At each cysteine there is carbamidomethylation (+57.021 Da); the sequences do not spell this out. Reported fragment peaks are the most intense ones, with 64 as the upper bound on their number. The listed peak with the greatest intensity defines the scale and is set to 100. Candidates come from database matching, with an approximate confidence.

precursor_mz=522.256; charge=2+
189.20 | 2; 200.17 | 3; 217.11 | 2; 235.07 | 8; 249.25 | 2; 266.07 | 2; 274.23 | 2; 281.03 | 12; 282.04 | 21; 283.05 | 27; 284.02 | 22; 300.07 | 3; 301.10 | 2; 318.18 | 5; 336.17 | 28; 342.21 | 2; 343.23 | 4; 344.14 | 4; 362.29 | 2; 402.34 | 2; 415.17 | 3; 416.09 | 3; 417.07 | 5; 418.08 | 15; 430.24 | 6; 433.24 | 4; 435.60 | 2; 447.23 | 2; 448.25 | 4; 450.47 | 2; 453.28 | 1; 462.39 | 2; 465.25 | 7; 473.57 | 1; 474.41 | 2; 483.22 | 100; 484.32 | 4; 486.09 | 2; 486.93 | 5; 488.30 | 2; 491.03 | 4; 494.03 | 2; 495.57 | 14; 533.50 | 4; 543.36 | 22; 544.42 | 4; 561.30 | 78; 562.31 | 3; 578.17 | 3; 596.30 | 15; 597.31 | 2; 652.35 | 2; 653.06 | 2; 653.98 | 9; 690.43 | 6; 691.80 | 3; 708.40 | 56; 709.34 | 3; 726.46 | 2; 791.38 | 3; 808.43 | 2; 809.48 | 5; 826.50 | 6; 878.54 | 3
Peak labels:
- y2 +SE, 235.07
- y3 +T, 336.17
- y4 +F, 483.22
- y5 +L, 596.30
- b2 +AQ, 200.17
- b4 +TF, 448.25
- b5 +L, 561.30
- b6 +F, 708.40
- b7 +T, 809.48
- y3-H2O, 318.18
- y4-H2O, 465.25
- y7-H2O, 826.50
- b3-H2O, 283.05
- b4-H2O, 430.24
- b5-H2O, 543.36
- b6-H2O, 690.43
- b7-H2O, 791.38
- b8-H2O, 878.54
- y4 isotope, 484.32
- b5 isotope, 562.31
- y5 isotope, 597.31
- b6 isotope, 709.34
Plausible peptides:
* AQTFLFTSE, probability 0.99
Modifications: none | Bond coverage: 5 of 8 | Protein match: S-adenosylmethionine synthase (sam1, O60198) | Location: 2-10 | Organism: Schizosaccharomyces pombe | Precursor neutral mass: 1042.497 Da | Residues the ladder does not order: A1-Q2, T3-F4, S8-E9

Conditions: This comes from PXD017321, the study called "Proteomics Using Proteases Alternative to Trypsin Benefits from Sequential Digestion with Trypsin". Taxonomy: Schizosaccharomyces pombe OY26. Sample conditions: strain: oy26; material: whole cell lysate; extract: in-gel digest with GluC. Protein cleavage by Glu-C. Mass spectrometer LTQ Orbitrap Elite, fragmentation CID. The fragment scans are low resolution (about ±0.5 m/z).